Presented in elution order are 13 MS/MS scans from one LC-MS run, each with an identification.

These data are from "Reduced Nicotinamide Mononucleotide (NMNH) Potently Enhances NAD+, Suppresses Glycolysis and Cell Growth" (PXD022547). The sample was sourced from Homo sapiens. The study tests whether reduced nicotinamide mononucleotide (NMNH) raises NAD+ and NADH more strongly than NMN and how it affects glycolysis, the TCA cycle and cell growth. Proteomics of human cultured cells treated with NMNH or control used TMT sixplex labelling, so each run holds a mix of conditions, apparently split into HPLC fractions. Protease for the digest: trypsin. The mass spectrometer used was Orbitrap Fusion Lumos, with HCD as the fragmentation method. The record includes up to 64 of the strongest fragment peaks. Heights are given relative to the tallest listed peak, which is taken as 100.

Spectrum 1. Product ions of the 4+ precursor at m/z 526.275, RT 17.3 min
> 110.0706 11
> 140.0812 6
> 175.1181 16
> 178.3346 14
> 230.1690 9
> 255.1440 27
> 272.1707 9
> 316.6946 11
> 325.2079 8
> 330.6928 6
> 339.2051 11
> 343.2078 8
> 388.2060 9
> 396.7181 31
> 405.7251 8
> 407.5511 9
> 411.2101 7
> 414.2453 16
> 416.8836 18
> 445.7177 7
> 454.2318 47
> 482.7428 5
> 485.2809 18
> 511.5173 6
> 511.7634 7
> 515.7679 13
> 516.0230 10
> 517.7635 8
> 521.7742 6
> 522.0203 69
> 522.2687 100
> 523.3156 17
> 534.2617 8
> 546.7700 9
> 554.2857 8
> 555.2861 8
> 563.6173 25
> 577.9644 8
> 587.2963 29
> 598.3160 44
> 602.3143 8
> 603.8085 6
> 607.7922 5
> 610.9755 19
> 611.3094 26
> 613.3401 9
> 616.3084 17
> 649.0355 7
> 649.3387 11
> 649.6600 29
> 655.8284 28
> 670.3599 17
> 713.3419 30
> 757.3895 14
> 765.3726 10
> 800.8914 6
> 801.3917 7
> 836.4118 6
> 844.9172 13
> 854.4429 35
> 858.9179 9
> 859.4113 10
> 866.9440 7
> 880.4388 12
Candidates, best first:
  [+229.1629]-RPGHDDGQRPSGGAAAAPR (near certain, 99%)
Cleavages seen: 14 of 18
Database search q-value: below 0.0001
Protein's organism: Homo sapiens
Observed mass: 2101.071 Da
Marked peaks:
y1: 175.12
y2: 272.17
y3: 343.21
y4: 414.25
y5: 485.28
y7: 613.34
y8: 670.36
y9: 757.39
y10: 854.44
y13^2: 598.32
y14^2: 655.83
y15^2: 713.34
b4^2: 339.21
b5^2: 396.72
b6^2: 454.23
b7^2: 482.74
b8^2: 546.77
b9^3: 416.88
b15^2: 844.92
b15^3: 563.62
b16^2: 880.44
b16^3: 587.30
b17^3: 610.98
y2-NH3: 255.14
b3-NH3: 523.32
b4-NH3^2: 330.69
b5-NH3^2: 388.21
b6-NH3^2: 445.72
b9-NH3^2: 616.31
b13-NH3^2: 765.37
b14-NH3^2: 800.89
b15-NH3^2: 836.41
p-H2O^4: 521.77
p-NH3^4: 522.02
immonium H: 110.07
cleaved tag: 230.17
p-NH3^4 13C: 522.27
b17^3 13C: 611.31
b14-NH3^2 13C: 801.39

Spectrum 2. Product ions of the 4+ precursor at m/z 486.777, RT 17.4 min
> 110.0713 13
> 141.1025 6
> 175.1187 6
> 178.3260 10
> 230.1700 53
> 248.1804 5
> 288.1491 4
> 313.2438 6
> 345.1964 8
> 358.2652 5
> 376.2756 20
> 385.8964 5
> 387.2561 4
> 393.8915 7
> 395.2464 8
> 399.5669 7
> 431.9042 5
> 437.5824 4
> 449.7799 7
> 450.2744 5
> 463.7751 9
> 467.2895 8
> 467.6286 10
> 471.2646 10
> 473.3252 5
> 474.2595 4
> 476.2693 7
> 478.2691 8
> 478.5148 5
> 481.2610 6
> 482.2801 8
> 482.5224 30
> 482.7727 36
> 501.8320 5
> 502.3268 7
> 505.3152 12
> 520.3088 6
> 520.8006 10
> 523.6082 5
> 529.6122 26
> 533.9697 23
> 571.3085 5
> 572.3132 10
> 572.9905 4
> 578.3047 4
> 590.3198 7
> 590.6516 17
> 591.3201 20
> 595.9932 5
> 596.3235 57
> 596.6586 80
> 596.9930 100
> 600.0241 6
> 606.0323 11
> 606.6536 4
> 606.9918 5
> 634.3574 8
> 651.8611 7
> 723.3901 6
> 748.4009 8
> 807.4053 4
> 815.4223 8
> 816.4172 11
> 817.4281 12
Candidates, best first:
  [+229.1629]-DSK[+229.1629]HNRNEEK[+229.1629] (near certain, 99%)
Cleavages seen: 8 of 9
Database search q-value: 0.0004
Protein's organism: Homo sapiens
Observed mass: 1943.079 Da
Marked peaks:
y1: 376.28
y2: 505.32
y3: 634.36
y4: 748.40
y7^2: 578.30
y9^3: 533.97
b1: 345.20
b3^2: 395.25
b4^2: 463.78
b5^2: 520.80
b6^3: 399.57
b7^3: 437.58
b9^3: 523.61
y1-H2O: 358.27
p-NH3^4: 482.52
immonium H: 110.07
cleaved tag: 230.17
p-NH3^4 13C: 482.77

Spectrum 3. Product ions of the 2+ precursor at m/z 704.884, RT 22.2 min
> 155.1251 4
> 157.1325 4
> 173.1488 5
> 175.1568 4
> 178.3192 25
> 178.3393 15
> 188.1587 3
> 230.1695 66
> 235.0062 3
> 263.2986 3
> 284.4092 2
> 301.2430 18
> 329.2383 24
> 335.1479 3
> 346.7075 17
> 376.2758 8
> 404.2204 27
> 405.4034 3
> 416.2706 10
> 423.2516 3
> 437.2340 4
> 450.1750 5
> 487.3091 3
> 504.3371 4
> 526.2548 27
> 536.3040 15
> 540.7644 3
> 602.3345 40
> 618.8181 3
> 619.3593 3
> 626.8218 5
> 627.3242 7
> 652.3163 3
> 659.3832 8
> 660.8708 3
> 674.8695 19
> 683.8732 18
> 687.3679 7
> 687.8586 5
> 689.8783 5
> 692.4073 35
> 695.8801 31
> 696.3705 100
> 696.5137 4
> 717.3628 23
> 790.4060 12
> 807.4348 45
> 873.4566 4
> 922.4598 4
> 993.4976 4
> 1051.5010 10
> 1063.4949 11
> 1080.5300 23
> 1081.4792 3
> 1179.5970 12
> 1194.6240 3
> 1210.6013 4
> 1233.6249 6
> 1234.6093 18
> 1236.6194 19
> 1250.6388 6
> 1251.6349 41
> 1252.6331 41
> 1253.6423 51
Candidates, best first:
  [+229.1629]-VSADDRC[+57.0215]K[+229.1629] (near certain, 99%)
Cleavages seen: 7 of 7
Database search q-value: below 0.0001
Protein's organism: Homo sapiens
Observed mass: 1407.753 Da
Marked peaks:
y1: 376.28
y2: 536.30
y3: 692.41
y4: 807.43
y4^2: 404.22
y5: 922.46
y6: 993.50
y7: 1080.53
y7^2: 540.76
b1: 329.24
b2: 416.27
b3: 487.31
b4: 602.33
b5: 717.36
b6: 873.46
b6^2: 437.23
y4-NH3: 790.41
y7-NH3: 1063.49
a1: 301.24
p-H2O^2: 695.88
p-NH3^2: 696.37
cleaved tag: 230.17

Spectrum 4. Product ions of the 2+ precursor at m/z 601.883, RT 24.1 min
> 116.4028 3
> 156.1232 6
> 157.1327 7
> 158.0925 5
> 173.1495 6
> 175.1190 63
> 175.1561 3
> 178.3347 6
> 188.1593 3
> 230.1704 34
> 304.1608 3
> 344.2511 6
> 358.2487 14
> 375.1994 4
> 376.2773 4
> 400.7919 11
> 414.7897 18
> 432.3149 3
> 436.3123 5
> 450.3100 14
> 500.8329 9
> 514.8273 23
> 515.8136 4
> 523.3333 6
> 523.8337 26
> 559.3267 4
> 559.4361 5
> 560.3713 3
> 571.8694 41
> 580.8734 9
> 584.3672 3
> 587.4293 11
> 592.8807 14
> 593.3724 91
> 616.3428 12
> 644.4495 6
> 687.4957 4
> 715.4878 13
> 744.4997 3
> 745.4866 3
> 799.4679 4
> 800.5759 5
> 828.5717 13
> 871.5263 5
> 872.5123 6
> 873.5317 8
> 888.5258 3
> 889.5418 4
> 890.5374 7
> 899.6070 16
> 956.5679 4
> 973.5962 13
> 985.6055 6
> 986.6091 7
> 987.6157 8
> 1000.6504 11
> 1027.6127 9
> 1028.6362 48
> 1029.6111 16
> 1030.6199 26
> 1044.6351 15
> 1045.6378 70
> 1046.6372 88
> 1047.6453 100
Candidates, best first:
  [+229.1629]-K[+229.1629]GALAER (near certain, 99%)
Cleavages seen: 6 of 6
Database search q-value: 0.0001
Observed mass: 1201.751 Da
Marked peaks:
y1: 175.12
y2: 304.16
y3: 375.20
y6: 616.34
b1: 587.43
b2: 644.45
b3: 715.49
b4: 828.57
b4^2: 414.79
b5: 899.61
b5^2: 450.31
b6^2: 514.83
y1-NH3: 158.09
a1: 559.44
a3: 687.50
a4: 800.58
p-H2O^2: 592.88
p-NH3^2: 593.37
cleaved tag: 230.17

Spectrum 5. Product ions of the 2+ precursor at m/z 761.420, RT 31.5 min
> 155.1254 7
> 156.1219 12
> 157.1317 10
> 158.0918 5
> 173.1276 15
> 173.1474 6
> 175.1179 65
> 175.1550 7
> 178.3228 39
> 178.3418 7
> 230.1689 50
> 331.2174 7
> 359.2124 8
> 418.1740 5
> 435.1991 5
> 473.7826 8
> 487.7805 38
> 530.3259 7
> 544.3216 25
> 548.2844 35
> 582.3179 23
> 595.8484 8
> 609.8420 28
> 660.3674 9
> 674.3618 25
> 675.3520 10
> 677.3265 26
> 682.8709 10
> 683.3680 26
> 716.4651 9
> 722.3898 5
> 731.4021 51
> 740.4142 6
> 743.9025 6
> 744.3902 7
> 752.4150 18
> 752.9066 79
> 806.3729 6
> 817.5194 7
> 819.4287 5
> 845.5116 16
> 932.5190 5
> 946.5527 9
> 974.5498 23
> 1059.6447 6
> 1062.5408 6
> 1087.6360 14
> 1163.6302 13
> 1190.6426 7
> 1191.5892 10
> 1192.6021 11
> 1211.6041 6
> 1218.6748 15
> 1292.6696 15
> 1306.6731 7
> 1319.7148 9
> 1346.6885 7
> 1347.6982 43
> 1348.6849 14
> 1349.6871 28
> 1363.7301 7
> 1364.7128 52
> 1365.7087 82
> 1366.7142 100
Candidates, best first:
  [+229.1629]-EK[+229.1629]EELMER (near certain, 99%)
Cleavages seen: 7 of 7
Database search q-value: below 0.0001
Observed mass: 1520.825 Da
Marked peaks:
y1: 175.12
y3: 435.20
y4: 548.28
y5: 677.33
y6: 806.37
y7: 1163.63
y7^2: 582.32
b1: 359.21
b2: 716.47
b3: 845.51
b4: 974.55
b4^2: 487.78
b5: 1087.64
b5^2: 544.32
b6: 1218.67
b6^2: 609.84
b7^2: 674.36
y1-NH3: 158.09
y3-NH3: 418.17
a1: 331.22
a3: 817.52
a4: 946.55
a5: 1059.64
p-H2O^2: 752.42
p-NH3^2: 752.91
cleaved tag: 230.17

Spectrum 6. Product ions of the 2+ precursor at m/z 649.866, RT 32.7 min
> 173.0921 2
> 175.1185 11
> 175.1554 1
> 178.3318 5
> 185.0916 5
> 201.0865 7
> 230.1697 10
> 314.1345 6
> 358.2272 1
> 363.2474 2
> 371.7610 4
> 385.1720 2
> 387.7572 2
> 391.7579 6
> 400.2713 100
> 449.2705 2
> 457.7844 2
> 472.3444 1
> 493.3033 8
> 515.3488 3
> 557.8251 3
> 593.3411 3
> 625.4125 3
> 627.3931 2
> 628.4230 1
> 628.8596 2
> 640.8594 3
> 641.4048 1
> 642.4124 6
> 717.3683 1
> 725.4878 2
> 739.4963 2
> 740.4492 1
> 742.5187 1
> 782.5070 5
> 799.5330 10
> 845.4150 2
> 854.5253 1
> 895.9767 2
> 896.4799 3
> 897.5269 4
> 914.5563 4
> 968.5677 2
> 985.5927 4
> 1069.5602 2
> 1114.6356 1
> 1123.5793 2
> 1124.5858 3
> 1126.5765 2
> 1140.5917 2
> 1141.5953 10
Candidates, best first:
  [+42.0106]-AAEADGPLK[+229.1629]R (near certain, 99%)
Cleavages seen: 7 of 9
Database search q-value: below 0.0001
Protein's organism: Homo sapiens
Observed mass: 1297.717 Da
Marked peaks:
y1: 175.12
y4: 742.52
y5: 799.53
y5^2: 400.27
y6: 914.56
y6^2: 457.78
y7: 985.59
y7^2: 493.30
y8: 1114.64
y8^2: 557.83
y9^2: 593.34
b2: 185.09
b3: 314.13
b4: 385.17
y2-NH3: 515.35
y4-NH3: 725.49
y5-NH3: 782.51
y5-NH3^2: 391.76
y6-NH3: 897.53
y6-NH3^2: 449.27
y7-NH3: 968.57
p-H2O^2: 640.86
int AE-CO: 173.09
int AE: 201.09
cleaved tag: 230.17

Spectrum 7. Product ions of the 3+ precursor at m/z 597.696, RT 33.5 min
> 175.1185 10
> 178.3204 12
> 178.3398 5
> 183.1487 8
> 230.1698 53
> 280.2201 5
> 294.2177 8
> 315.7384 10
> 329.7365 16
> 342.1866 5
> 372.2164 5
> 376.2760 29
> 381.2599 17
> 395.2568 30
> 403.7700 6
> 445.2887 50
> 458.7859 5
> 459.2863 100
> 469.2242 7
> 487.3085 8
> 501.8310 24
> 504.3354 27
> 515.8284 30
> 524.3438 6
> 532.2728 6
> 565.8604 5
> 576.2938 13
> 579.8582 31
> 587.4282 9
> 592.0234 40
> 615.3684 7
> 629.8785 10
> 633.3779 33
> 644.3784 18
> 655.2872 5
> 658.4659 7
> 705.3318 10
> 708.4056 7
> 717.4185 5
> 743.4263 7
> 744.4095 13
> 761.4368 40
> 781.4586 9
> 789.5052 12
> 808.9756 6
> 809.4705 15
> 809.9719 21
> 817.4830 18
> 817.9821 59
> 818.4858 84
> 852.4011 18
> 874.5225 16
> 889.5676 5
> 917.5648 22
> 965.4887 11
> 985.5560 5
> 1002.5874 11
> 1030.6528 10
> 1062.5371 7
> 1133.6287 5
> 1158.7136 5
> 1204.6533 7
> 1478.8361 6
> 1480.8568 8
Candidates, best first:
  [+229.1629]-K[+229.1629]AMQIQEQK[+229.1629] (near certain, 99%)
Cleavages seen: 8 of 8
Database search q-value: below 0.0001
Protein's organism: Homo sapiens
Observed mass: 1790.066 Da
Marked peaks:
y1: 376.28
y2: 504.34
y3: 633.38
y4: 761.44
y5: 874.52
y6: 1002.59
y7: 1133.63
y8: 1204.65
b1: 587.43
b1^2: 294.22
b2: 658.47
b2^2: 329.74
b3: 789.51
b3^2: 395.26
b4: 917.56
b4^2: 459.29
b5: 1030.65
b5^2: 515.83
b6: 1158.71
b6^2: 579.86
b7^2: 644.38
b8^2: 708.41
y2-NH3: 487.31
y3-H2O: 615.37
y4-H2O: 743.43
y4-NH3: 744.41
y4-H2O^2: 372.22
y6-NH3: 985.56
a4: 889.57
p-NH3^3: 592.02
cleaved tag: 230.17

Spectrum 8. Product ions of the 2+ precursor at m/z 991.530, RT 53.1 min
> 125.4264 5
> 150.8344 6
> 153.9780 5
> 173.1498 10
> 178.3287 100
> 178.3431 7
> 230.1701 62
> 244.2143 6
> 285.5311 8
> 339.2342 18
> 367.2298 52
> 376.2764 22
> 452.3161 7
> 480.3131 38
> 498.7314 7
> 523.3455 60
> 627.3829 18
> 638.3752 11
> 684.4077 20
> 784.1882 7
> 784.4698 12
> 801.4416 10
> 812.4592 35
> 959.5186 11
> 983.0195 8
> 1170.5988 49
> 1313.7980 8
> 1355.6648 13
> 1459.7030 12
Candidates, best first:
  [+229.1629]-HLFGQPNSAYDFK[+229.1629] (near certain, 99%)
Cleavages seen: 10 of 12
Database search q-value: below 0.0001
Protein's organism: Homo sapiens
Observed mass: 1981.045 Da
Marked peaks:
y1: 376.28
y2: 523.35
y3: 638.38
y4: 801.44
y6: 959.52
y8: 1170.60
y10: 1355.66
b1: 367.23
b2: 480.31
b3: 627.38
b4: 684.41
b5: 812.46
b11: 1459.70
a1: 339.23
a2: 452.32
a5: 784.47
p-NH3^2: 983.02
cleaved tag: 230.17

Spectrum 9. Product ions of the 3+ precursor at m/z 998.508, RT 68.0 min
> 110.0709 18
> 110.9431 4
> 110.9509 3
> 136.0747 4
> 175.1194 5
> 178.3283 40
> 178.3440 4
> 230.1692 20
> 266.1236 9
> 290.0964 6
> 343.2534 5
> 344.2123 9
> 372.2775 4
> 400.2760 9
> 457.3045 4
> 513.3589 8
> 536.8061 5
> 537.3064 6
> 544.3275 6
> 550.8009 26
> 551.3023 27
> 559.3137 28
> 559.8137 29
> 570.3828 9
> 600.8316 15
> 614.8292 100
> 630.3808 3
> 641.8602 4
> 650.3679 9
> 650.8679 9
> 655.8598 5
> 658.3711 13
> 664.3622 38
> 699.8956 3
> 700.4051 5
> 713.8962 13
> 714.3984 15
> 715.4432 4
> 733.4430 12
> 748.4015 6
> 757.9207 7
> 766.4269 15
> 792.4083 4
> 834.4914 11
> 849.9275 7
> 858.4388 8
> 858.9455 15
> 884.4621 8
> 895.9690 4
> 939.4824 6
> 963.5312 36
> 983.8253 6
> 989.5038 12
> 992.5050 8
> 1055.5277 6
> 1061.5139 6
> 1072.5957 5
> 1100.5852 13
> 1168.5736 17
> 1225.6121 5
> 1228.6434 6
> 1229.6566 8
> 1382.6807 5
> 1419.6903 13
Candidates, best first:
  [+229.1629]-NLSNPEMTSGSDK[+229.1629]INYTYMLTR (very likely, 90%)
Cleavages seen: 9 of 21
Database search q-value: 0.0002
Protein's organism: Homo sapiens
Observed mass: 2992.502 Da
Marked peaks:
y1: 175.12
y8: 1061.51
y10^2: 766.43
y13^2: 895.97
y14^2: 939.48
y16^2: 1055.53
y18^2: 1168.57
b1: 344.21
b3: 544.33
b4: 658.37
b6: 884.46
y10-NH3^2: 757.92
y12-NH3^2: 858.95
a4: 630.38
p-H2O^3: 992.51
immonium Y: 136.07
cleaved tag: 230.17

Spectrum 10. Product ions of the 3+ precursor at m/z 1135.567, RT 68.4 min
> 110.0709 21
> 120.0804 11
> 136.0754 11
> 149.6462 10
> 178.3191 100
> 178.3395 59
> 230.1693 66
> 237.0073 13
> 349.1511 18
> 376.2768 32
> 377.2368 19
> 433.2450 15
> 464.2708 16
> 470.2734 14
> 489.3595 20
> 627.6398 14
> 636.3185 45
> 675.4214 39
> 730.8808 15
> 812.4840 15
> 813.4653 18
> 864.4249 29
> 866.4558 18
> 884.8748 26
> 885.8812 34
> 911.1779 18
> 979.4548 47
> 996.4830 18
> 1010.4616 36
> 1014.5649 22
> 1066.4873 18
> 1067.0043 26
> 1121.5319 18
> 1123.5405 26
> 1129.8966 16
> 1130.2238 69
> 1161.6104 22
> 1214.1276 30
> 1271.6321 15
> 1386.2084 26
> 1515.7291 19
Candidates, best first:
  [+229.1629]-FSGDLDDQTC[+57.0215]REDLHILFSNHGEIK[+229.1629] (very likely, 90%)
Cleavages seen: 11 of 24
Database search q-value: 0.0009
Protein's organism: Homo sapiens
Observed mass: 3403.679 Da
Marked peaks:
y1: 376.28
y2: 489.36
y4: 675.42
y5: 812.48
b1: 377.24
b2: 464.27
b4: 636.32
b6: 864.42
b7: 979.45
b13^2: 884.87
b16^2: 1066.49
p-NH3^3: 1129.90
int FSN: 349.15
immonium H: 110.07
immonium F: 120.08
cleaved tag: 230.17

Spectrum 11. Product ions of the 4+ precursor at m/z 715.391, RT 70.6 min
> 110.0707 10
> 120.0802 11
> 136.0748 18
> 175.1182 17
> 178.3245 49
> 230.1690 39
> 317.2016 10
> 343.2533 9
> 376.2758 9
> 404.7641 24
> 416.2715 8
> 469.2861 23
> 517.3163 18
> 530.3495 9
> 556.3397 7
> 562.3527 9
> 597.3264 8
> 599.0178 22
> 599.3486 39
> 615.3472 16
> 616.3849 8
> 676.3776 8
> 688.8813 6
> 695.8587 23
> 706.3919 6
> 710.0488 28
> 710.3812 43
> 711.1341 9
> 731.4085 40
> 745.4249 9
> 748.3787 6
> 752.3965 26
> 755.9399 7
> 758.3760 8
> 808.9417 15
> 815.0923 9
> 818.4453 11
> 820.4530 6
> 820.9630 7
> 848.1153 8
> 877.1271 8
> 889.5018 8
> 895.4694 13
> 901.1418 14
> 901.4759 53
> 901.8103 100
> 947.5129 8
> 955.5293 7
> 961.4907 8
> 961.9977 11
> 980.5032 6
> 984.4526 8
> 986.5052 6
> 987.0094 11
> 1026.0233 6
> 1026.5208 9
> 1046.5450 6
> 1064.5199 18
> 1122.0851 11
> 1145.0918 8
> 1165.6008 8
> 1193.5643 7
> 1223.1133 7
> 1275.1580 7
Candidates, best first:
  [+229.1629]-SVTVDSMDEEK[+229.1629]IEEYLK[+229.1629]R (near certain, 99%)
Cleavages seen: 12 of 17
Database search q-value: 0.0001
Protein's organism: Homo sapiens
Observed mass: 2857.535 Da
Marked peaks:
y1: 175.12
y4^2: 404.76
y5^2: 469.29
y10^3: 599.02
y11^2: 955.53
y13^3: 710.05
y14^2: 1122.09
y14^3: 748.38
y16^3: 815.09
y17^3: 848.12
b1: 317.20
b2: 416.27
b3: 517.32
b4: 616.38
b5: 731.41
b6: 818.45
b8: 1064.52
b9: 1193.56
b13^2: 961.49
b14^2: 1026.02
b17^3: 895.47
y10-NH3^2: 889.50
p-NH3^4: 711.13
immonium Y: 136.07
cleaved tag: 230.17
y10^3 13C: 599.35
y13^3 13C: 710.38
b13^2 13C: 962.00
b14^2 13C: 1026.52

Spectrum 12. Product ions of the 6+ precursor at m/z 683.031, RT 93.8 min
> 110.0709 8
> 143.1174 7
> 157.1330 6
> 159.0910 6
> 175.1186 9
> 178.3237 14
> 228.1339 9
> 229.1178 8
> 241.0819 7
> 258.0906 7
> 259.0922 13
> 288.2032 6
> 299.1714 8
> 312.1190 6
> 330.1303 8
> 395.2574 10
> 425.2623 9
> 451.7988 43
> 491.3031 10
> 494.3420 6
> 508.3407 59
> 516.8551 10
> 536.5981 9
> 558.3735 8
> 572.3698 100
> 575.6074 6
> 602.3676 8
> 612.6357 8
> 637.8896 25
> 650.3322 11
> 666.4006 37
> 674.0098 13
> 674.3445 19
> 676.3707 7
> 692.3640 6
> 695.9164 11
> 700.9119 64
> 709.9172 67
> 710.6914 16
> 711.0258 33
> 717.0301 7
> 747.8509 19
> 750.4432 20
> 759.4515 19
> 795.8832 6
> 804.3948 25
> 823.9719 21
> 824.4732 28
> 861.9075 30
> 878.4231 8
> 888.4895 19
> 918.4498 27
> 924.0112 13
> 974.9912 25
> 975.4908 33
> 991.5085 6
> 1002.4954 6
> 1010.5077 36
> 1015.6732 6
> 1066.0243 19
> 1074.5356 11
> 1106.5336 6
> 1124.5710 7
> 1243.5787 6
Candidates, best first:
  [+229.1629]-K[+229.1629]MALIQMGSVEEAVQALIDLHNHDLGENH[+15.9949]HLR (very likely, 95%)
  [+229.1629]-K[+229.1629]MALIQMGSVEEAVQALIDLHNHDLGENHH[+15.9949]LR (long shot, 5%)
Cleavages seen: 25 of 31
Protein's organism: Homo sapiens
Observed mass: 4092.142 Da
Marked peaks under the best match:
y1: 175.12
y2: 288.20
y3: 425.26
y5: 692.36
y7: 878.42
y8: 991.51
y9: 1106.53
y12^2: 747.85
y13^2: 804.39
y13^3: 536.60
y14^2: 861.91
y15^2: 918.45
y15^3: 612.64
y16^2: 974.99
y16^3: 650.33
y17^2: 1010.51
y17^3: 674.01
y18^2: 1074.54
b3^2: 395.26
b4^2: 451.80
b5: 1015.67
b5^2: 508.34
b6^2: 572.37
b7^2: 637.89
b8^2: 666.40
b9^2: 709.92
b10^2: 759.45
b11^2: 823.97
b12^2: 888.49
b13^2: 924.01
y13-NH3^2: 795.88
y18-NH3^2: 1066.02
b9-H2O^2: 700.91
b10-H2O^2: 750.44
int VQ: 228.13
int VE: 229.12
int EE-H2O: 241.08
int EE: 259.09
int AVQ: 299.17
int EEA-H2O: 312.12
int EEA: 330.13
immonium H: 110.07
y17^3 13C: 674.34
b11^2 13C: 824.47
y16^2 13C: 975.49

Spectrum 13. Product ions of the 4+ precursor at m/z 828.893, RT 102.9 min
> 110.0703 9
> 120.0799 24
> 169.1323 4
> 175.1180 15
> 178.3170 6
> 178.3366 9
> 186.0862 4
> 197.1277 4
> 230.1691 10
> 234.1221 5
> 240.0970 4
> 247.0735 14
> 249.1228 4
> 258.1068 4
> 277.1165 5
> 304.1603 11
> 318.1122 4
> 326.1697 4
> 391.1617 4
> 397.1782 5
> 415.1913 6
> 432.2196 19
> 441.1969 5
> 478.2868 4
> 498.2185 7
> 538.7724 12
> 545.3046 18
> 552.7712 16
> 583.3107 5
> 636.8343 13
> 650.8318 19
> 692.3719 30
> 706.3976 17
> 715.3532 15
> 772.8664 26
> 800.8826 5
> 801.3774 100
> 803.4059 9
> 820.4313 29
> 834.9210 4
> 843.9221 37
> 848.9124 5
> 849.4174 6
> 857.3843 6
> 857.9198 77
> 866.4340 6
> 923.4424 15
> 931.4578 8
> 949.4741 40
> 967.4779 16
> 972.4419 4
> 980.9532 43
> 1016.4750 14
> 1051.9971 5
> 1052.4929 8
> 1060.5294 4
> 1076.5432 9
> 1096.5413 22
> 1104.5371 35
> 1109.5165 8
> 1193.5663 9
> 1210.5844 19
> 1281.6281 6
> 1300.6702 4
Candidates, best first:
  [+229.1629]-FTLDC[+57.0215]THPVEDGIMDAANFEQFLQER (near certain, 99%)
Cleavages seen: 22 of 25
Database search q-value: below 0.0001
Protein's organism: Homo sapiens
Observed mass: 3311.543 Da
Marked peaks:
y1: 175.12
y2: 304.16
y3: 432.22
y4: 545.30
y5: 692.37
y6: 820.43
y7: 949.47
y8: 1096.54
y9: 1210.58
y10: 1281.63
b2: 478.29
b4: 706.40
b5: 866.43
b6: 967.48
b7: 1104.54
b7^2: 552.77
b9^2: 650.83
b10^2: 715.35
b11^2: 772.87
b12^2: 801.38
b13^2: 857.92
b14^2: 923.44
b15^2: 980.95
b16^2: 1016.48
b17^2: 1052.00
y3-NH3: 415.19
y6-NH3: 803.41
y7-H2O: 931.46
y9-NH3: 1193.57
b13-H2O^2: 848.91
a7: 1076.54
int PV-CO: 169.13
int AN: 186.09
int PV: 197.13
int EQ-H2O: 240.10
int MD: 247.07
int FE-CO: 249.12
int EQ: 258.11
int FE: 277.12
int MDA: 318.11
int PVE: 326.17
int NFE: 391.16
int PVED: 441.20
int PVEDG: 498.22
immonium H: 110.07
immonium F: 120.08
cleaved tag: 230.17
b13-H2O^2 13C: 849.42
b17^2 13C: 1052.49